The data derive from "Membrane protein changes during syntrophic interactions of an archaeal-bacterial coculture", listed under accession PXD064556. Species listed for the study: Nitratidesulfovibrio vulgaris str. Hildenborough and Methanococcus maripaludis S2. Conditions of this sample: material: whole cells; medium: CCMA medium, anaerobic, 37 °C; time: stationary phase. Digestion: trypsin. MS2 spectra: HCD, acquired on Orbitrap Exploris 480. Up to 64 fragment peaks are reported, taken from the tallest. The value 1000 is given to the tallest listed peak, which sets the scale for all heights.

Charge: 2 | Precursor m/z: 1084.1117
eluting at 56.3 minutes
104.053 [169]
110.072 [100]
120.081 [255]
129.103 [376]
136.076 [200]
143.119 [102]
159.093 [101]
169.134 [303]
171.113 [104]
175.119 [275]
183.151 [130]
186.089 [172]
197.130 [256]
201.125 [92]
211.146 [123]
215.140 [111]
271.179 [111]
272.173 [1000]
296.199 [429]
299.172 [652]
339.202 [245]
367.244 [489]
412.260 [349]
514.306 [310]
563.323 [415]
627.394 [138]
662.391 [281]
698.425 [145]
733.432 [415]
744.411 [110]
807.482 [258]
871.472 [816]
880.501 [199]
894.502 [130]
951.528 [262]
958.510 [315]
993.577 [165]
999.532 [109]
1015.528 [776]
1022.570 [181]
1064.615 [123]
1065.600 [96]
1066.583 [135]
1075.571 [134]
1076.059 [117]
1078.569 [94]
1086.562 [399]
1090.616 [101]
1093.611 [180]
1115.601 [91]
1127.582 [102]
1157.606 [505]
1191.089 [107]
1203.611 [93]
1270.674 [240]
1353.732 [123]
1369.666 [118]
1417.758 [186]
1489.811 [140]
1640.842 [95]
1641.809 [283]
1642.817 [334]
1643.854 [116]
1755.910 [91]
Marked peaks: y1 +R at 175.119 | y7 at 871.472 | y8 +S at 958.510 | y9 +G at 1015.528 | y10 +A at 1086.562 | y11 +A at 1157.606 | y12 +I at 1270.674 | y13 +F at 1417.758 | y8-CH4SO at 894.502 | y9-CH4SO at 951.528 | y10-CH4SO at 1022.570 | y11-CH4SO at 1093.611 | b6-NH3 at 563.323 | b7-NH3 at 662.391 | b8-NH3 at 733.432 | b9-NH3 at 880.501 | b10-NH3 at 993.577 | b11-NH3 at 1064.615 | internal PVV at 296.199 | internal PVVAF at 514.306 | imm. M at 104.053 | imm. F at 120.081
Candidates, best first:
1. QAAIPVVAFIAAGSPPM(+15.99)ILER [0.90]
Chemical formula: C99H163N25O27S
Monoisotopic mass: 2166.1871 Da
Error: +10.0 ppm
Explained intensity: 46%
Backbone bonds with an ion: 8 of 20
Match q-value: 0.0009
Protein match: 5,10-methylenetetrahydromethanopterin reductase (mer, Q6M159)
Residues: 216-236
Precursor neutral mass: 2166.209 Da
Stretches of unproven order: Q1-A8, P15-E20